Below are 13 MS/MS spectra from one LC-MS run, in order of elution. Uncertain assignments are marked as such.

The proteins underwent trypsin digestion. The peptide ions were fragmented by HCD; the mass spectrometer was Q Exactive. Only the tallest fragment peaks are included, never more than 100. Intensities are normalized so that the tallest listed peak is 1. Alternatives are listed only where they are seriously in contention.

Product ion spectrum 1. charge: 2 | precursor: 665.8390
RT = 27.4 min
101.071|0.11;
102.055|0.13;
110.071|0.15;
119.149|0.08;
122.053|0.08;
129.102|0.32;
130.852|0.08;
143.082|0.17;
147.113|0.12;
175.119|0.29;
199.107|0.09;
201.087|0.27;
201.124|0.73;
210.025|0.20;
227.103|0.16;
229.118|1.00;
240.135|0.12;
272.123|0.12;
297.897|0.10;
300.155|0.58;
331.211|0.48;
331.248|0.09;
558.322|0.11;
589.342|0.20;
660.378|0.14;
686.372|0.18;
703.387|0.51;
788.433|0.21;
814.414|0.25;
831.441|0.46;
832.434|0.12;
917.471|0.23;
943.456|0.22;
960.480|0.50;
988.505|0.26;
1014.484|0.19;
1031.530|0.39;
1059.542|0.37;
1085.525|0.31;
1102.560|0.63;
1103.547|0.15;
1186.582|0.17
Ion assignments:
ion	m/z
y1	175.119
y3	331.211
y5	589.342
y6	703.387
y7	831.441
y8	960.480
y9	1031.530
y10	1102.560
b2	229.118
b3	300.155
y7-NH3	814.414
y8-NH3	943.456
y9-NH3	1014.484
y10-NH3	1085.525
a2	201.124
internal AA	143.082
internal EA	201.087
internal EAA	272.123
immonium Q	101.071
immonium E	102.055
Best match: VEAAEQNTR(+0.98)GVR
Est. probability: 90%

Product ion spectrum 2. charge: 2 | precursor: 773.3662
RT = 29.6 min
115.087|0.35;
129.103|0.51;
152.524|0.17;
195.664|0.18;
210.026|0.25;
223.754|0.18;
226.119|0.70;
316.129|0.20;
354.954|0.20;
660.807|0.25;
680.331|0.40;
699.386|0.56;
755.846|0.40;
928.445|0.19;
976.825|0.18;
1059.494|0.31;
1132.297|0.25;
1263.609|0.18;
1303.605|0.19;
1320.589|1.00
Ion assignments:
ion	m/z
y6	699.386
y8	928.445
y9	1059.494
y11	1263.609
y12	1320.589
y12^2	660.807
b2	226.119
y1-H2O	129.103
y12-NH3	1303.605
Best match: PQGGFMNDGQRPNK
Est. probability: 90%

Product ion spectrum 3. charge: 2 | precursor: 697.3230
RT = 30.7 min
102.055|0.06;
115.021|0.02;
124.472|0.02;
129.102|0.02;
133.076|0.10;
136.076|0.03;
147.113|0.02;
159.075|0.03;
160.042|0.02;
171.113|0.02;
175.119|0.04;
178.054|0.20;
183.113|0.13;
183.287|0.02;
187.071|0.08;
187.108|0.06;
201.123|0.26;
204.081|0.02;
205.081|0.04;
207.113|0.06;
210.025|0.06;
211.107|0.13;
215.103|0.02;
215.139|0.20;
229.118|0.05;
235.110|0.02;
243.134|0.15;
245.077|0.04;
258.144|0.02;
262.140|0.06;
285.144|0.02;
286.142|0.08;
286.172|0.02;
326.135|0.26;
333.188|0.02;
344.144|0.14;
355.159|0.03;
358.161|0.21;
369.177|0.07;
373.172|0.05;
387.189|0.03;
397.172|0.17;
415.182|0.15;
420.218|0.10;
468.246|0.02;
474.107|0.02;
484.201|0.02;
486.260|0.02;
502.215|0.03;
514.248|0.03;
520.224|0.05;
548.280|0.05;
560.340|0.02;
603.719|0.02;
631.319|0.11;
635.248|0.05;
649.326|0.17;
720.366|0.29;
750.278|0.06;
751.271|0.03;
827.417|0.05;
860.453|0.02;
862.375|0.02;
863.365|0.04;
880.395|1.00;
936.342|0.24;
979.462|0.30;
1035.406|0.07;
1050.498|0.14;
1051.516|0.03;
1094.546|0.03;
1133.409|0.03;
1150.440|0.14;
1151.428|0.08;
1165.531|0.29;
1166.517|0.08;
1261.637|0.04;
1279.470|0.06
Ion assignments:
ion	m/z
y1	175.119
y3	333.188
y4	420.218
y5	548.280
y6	649.326
y7	720.366
y8	880.395
y9	979.462
y10	1050.498
y11	1165.531
b2	229.118
b3	344.144
b4	415.182
b5	514.248
y6-H2O	631.319
y8-H2O	862.375
y8-NH3	863.365
b2-H2O	211.107
b3-H2O	326.135
b4-H2O	397.172
a1	102.055
a2	201.123
a4	387.189
internal GT	159.075
internal AV	171.113
internal DA	187.071
internal VD-CO	187.108
internal VD	215.103
internal VDA	286.142
Best match: EVDAVC(+57.02)ATQSGTR
Est. probability: 99%

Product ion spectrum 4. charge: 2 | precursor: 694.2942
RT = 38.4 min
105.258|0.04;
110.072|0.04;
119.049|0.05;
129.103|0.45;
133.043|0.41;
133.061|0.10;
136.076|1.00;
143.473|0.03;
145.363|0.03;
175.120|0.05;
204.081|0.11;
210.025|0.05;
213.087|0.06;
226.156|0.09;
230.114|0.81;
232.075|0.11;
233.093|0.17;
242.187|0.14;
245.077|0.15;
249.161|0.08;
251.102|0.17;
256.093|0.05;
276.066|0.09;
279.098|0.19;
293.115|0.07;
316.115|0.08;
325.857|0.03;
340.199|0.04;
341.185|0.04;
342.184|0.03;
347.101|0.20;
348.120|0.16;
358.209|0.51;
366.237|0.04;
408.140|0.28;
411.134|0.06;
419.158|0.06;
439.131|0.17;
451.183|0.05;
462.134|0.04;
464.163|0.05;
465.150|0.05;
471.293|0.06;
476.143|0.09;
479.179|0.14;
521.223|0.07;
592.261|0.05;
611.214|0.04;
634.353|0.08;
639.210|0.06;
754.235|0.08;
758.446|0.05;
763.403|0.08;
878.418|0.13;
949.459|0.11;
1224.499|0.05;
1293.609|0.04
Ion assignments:
ion	m/z
y1	133.061
y2	230.114
y3	358.209
y4	471.293
y5	634.353
y6	763.403
y7	878.418
y8	949.459
y10	1224.499
b2	279.098
b3	439.131
b6	754.235
y2-NH3	213.087
y3-H2O	340.199
y3-NH3	341.185
a2	251.102
a3	411.134
internal C(+57.02)A-CO	204.081
internal KP	226.156
internal C(+57.02)A	232.075
internal IK	242.187
internal DE	245.077
internal DC(+57.02)	276.066
internal EY	293.115
internal ADE	316.115
internal DC(+57.02)A	347.101
internal DEY	408.140
internal C(+57.02)ADE	476.143
internal ADEY	479.179
internal DEYI	521.223
immonium C(cam)	133.043
immonium Y	136.076
Best match: YDC(+57.02)ADEYIKPN
Est. probability: 99%

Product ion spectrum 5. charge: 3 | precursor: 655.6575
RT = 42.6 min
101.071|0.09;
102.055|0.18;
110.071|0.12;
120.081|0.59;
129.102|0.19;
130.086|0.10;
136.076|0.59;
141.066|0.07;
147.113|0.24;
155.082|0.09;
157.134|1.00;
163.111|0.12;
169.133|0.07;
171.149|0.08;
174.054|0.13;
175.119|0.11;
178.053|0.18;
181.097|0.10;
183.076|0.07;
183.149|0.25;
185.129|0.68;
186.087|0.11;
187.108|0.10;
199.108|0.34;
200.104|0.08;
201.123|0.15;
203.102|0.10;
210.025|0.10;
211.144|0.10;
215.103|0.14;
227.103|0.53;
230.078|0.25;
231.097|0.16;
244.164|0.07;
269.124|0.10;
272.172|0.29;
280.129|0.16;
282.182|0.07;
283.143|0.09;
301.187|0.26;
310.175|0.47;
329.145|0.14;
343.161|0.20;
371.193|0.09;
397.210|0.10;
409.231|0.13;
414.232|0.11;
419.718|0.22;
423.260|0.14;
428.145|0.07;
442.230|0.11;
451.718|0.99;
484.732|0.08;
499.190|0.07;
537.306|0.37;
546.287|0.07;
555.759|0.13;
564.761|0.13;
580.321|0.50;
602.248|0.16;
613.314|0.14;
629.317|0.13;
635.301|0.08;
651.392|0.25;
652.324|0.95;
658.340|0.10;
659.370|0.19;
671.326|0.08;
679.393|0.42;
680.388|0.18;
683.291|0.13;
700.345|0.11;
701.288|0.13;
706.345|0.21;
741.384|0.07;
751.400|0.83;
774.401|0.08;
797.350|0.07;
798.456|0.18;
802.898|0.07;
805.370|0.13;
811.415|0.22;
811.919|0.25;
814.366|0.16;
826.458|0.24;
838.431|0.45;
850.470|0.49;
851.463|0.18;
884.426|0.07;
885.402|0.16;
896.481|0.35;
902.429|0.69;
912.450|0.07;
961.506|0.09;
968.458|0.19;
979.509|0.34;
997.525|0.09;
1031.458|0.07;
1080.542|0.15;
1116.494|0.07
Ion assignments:
ion	m/z
y1	147.113
y2	310.175
y3	423.260
y4	537.306
y5	652.324
y6	751.400
y7	850.470
y8	979.509
y9	1080.542
b2	185.129
b4	371.193
b9	814.366
b10	885.402
y1-H2O	129.102
y1-NH3	130.086
y5-NH3	635.301
y8-H2O	961.506
b8-NH3	683.291
b9-NH3	797.350
b11-H2O	968.458
a2	157.134
internal VN(+0.98)N	329.145
internal N(+0.98)NI	343.161
internal VN(+0.98)NI	442.230
immonium E	102.055
immonium Y	136.076
Best match: ALADNSGANATEVVN(+0.98)NIYK
Est. probability: 90%
Other contenders: ALADNSGANATEVVNN(+0.98)IYK (5%)

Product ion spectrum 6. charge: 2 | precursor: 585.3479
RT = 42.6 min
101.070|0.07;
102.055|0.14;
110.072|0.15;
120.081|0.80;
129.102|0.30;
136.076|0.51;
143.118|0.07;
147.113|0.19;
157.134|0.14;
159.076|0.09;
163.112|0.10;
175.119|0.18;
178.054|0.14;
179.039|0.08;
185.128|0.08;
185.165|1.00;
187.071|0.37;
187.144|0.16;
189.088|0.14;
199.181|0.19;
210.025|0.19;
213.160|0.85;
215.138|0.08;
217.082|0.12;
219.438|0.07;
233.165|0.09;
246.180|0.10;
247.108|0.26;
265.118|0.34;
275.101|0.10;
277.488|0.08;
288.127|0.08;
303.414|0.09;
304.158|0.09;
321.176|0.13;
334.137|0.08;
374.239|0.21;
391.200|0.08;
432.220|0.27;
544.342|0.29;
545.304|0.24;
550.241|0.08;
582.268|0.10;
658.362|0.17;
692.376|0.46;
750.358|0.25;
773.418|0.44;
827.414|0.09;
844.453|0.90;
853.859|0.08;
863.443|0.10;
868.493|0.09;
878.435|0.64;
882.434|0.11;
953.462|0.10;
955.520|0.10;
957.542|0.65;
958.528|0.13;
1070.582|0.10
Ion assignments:
ion	m/z
y1	147.113
y2	246.180
y4	374.239
y6	544.342
y8	773.418
y9	844.453
y10	957.542
b2	213.160
y1-H2O	129.102
y9-NH3	827.414
a2	185.165
Best match: VLIANN(+0.98)GIGAVK
Est. probability: 90%
Other contenders: VLIAN(+0.98)NGIGAVK (5%)

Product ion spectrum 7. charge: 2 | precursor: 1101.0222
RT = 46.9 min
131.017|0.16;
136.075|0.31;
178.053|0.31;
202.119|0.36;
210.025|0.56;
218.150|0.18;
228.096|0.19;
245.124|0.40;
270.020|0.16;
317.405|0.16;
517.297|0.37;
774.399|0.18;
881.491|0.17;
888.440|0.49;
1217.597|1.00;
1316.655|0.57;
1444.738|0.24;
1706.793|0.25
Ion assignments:
ion	m/z
y2	218.150
y5	517.297
y7	774.399
y8	888.440
y11	1217.597
y12	1316.655
immonium Y	136.075
Best match: SRYSDFQ(+0.98)VSEINEQGEIAK
Est. probability: 70%
Other contenders: SRYSDFQVSEINEQGEIAK via the M+1 peak (15%)

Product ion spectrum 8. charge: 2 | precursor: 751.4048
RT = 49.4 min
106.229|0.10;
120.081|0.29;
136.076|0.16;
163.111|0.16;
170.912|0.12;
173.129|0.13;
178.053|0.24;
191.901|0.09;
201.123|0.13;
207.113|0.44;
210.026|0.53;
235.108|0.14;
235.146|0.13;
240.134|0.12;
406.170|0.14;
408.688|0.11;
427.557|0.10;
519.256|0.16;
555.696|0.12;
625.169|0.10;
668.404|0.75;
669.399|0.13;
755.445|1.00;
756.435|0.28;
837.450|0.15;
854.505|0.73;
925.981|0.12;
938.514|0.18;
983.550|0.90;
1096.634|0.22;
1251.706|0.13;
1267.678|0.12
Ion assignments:
ion	m/z
y6	668.404
y7	755.445
y8	854.505
y9	983.550
y10	1096.634
y12	1267.678
b2	235.108
b4	406.170
b5	519.256
a2	207.113
internal VT-CO	173.129
internal VT	201.123
immonium F	120.081
Best match: SFGNLEVSPPVTVR
Est. probability: 90%

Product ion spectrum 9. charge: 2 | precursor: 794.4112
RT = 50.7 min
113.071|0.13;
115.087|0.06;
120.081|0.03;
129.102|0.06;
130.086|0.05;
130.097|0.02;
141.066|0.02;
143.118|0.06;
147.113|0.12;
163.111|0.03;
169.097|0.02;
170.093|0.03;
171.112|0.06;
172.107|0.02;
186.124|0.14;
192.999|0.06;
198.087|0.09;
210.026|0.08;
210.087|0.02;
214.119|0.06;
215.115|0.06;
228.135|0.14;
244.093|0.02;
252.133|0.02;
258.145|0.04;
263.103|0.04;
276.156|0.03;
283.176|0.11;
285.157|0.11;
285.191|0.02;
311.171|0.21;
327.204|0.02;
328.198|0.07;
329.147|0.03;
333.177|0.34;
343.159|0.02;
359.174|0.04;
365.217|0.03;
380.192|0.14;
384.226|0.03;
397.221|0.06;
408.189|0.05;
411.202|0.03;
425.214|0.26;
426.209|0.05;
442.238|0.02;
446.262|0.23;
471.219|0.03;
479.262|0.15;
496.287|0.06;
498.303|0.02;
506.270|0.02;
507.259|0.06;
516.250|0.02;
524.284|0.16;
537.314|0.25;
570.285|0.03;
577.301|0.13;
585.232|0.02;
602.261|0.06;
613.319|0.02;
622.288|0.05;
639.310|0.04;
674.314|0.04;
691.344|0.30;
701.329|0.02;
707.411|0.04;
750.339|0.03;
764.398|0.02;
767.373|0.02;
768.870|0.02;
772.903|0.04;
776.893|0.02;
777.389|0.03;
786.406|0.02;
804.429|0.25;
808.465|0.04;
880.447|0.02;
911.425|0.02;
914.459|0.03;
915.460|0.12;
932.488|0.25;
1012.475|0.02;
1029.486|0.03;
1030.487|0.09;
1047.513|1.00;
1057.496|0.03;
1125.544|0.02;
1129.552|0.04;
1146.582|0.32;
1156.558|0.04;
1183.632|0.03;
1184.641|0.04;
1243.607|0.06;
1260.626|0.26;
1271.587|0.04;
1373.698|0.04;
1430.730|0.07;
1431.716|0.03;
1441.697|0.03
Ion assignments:
ion	m/z
y1	147.113
y2	276.156
y3	333.177
y4	446.262
y5	577.301
y6	691.344
y7	804.429
y8	932.488
y9	1047.513
y10	1146.582
y11	1260.626
y12	1373.698
y13	1430.730
b2	215.115
b3	328.198
b4	442.238
b9^2	506.270
y1-H2O	129.102
y1-NH3	130.086
y2-H2O	258.145
y6-NH3	674.314
y8-NH3	915.460
y9-NH3	1030.487
y10-NH3	1129.552
y11-NH3	1243.607
b2-NH3	198.087
b3-NH3	311.171
b4-NH3	425.214
b5-NH3	524.284
b6-NH3	639.310
b7-NH3	767.373
b8-NH3	880.447
b10-NH3	1125.544
a1	130.097
internal GL-CO	143.118
internal GL	171.112
internal NV-CO	186.124
internal NV	214.119
internal LN	228.135
internal DQ	244.093
internal GLN	285.157
internal LNV	327.204
internal NVD	329.147
internal VDQ	343.159
internal LNM	359.174
internal GLNV	384.226
internal DQLN	471.219
Best match: R(+0.98)GLNVDQLNMLGEK
Est. probability: 90%

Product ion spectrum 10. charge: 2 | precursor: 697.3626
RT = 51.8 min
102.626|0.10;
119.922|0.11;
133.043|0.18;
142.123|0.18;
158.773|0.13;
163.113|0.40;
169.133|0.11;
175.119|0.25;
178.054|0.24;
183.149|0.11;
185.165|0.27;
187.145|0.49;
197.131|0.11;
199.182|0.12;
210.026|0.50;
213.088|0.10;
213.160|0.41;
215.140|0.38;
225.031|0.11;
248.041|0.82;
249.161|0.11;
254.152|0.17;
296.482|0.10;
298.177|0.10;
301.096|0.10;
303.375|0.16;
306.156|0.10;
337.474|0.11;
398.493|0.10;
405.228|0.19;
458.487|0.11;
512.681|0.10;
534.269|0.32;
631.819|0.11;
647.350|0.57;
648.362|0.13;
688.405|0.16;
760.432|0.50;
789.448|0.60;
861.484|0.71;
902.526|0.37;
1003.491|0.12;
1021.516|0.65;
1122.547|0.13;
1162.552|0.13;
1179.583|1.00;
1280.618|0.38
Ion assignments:
ion	m/z
y1	175.119
y2	306.156
y3	405.228
y4	534.269
y5	647.350
y6	760.432
y7	861.484
y8	1021.516
y9	1122.547
y10	1179.583
y11	1280.618
b2	215.140
y8-H2O	1003.491
y10-NH3	1162.552
y11-H2O^2	631.819
b2-H2O	197.131
b3-H2O	254.152
a2	187.145
immonium C(cam)	133.043
Best match: ITGTC(+57.02)TLLEVMR
Est. probability: 99%

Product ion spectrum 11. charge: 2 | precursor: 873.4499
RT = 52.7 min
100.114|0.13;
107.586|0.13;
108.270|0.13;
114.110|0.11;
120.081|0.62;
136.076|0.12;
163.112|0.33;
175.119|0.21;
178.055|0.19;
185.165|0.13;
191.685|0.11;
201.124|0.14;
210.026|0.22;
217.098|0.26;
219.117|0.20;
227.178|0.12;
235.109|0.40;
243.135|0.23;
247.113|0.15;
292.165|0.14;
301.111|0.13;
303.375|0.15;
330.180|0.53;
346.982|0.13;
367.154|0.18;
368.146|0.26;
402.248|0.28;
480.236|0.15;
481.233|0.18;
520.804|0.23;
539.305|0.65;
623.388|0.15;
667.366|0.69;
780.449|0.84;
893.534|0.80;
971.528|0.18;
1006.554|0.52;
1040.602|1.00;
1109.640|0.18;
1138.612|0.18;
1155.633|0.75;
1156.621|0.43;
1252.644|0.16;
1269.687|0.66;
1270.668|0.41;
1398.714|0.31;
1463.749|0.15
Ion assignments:
ion	m/z
y1	175.119
y3	402.248
y4	539.305
y5	667.366
y6	780.449
y7	893.534
y8	1040.602
y8^2	520.804
y9	1155.633
y10	1269.687
y11	1398.714
b2	235.109
y9-NH3	1138.612
y10-NH3	1252.644
b2-H2O	217.098
b3-H2O	330.180
internal SL	201.124
internal LL	227.178
internal LE	243.135
immonium F	120.081
Best match: FSLENN(+0.98)FLLQHNIR
Est. probability: 99%

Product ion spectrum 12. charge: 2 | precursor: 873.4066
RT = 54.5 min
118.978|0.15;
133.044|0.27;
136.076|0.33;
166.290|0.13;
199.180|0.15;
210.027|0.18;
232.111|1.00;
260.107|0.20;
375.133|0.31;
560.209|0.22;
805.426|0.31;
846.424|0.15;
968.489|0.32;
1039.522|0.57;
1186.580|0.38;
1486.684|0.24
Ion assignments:
ion	m/z
y7	805.426
y8	968.489
y9	1039.522
y10	1186.580
y13	1486.684
b2	260.107
b3	375.133
b5	560.209
a1	133.044
a2	232.111
immonium Y	136.076
Best match: C(+57.02)VDNAFAYTTDDLLK
Est. probability: 90%

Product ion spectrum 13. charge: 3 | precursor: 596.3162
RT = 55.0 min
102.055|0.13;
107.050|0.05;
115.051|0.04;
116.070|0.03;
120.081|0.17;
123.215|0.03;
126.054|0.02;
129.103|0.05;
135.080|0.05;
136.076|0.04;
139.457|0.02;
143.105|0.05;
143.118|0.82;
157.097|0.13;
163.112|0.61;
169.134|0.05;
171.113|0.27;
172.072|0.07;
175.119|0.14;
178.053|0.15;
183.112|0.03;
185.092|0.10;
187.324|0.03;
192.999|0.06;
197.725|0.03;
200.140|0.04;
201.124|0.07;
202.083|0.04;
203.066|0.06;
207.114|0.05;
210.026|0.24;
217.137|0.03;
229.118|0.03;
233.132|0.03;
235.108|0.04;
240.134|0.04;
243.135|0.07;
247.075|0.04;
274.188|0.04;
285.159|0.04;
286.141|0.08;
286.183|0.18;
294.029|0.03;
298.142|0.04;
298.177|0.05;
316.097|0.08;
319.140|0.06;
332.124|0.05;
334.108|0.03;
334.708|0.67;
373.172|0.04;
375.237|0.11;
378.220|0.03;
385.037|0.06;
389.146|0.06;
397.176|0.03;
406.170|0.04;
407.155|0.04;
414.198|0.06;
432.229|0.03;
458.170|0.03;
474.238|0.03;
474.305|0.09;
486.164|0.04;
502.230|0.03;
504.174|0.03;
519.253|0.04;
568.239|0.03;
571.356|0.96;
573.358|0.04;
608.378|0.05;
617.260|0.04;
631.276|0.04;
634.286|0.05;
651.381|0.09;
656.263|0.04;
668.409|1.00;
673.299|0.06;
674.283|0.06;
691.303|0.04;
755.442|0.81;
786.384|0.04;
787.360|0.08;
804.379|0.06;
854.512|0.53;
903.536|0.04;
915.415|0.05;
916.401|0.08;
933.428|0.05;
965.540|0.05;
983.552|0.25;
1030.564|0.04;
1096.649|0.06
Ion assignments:
ion	m/z
y1	175.119
y2	274.188
y3	375.237
y4	474.305
y5	571.356
y5^2	286.183
y6	668.409
y6^2	334.708
y7	755.442
y7^2	378.220
y8	854.512
y9	983.552
y10	1096.649
b2	171.113
b3	286.141
b4	373.172
b7	691.303
b8	804.379
b9	933.428
y6-NH3	651.381
y9-H2O	965.540
b5-H2O	502.230
b7-H2O	673.299
b7-NH3	674.283
b8-H2O	786.384
b8-NH3	787.360
b9-H2O	915.415
b9-NH3	916.401
a2	143.118
internal SP-CO	157.097
internal GN	172.072
internal VT-H2O	183.112
internal SP	185.092
internal VT	201.124
internal DS	203.066
internal SF-CO	207.114
internal LD	229.118
internal SF	235.108
internal LE	243.135
internal GNL	285.159
internal PVT	298.177
internal FGN	319.140
internal SFGN	406.170
internal DSFG	407.155
internal GNLE	414.198
immonium E	102.055
immonium F	120.081
Best match: GLDSFGNLEVSPPVTVR
Est. probability: 99%